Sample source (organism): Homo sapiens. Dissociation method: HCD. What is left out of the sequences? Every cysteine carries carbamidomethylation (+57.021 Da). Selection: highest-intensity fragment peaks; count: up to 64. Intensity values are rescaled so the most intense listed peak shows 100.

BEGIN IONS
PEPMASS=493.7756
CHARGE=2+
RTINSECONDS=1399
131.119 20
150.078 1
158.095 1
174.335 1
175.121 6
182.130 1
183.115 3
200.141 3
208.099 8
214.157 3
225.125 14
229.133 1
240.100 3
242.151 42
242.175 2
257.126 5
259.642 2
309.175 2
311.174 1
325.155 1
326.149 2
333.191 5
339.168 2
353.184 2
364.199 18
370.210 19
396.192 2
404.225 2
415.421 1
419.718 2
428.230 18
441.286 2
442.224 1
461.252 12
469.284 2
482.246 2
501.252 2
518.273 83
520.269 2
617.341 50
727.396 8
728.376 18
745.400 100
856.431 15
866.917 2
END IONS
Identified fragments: 175.12: y1; 333.19: y3; 404.23: y4; 461.25: y5; 518.27: y6; 259.64: y6^2+; 617.34: y7; 309.18: y7^2+; 745.40: y8; 242.15: b2; 370.21: b3; 469.28: b4; 158.10: y1-NH3; 229.13: y2-NH3; 501.25: y6-NH3; 727.40: y8-H2O; 728.38: y8-NH3; 364.20: y8-H2O^2+; 856.43: y9-NH3; 428.23: y9-H2O^2+; 225.13: b2-NH3; 353.18: b3-NH3; 214.16: a2; 441.29: a4; 257.13: int. QQ
ID: LQQVGGASAR
ID confidence: 0.99
Also possible: none
Molecular formula: C40H71N15O14; Calculated mass: 985.5305 Da; Share of listed intensity explained: 88%; Organism: Homo sapiens; Neutral mass: 985.537 Da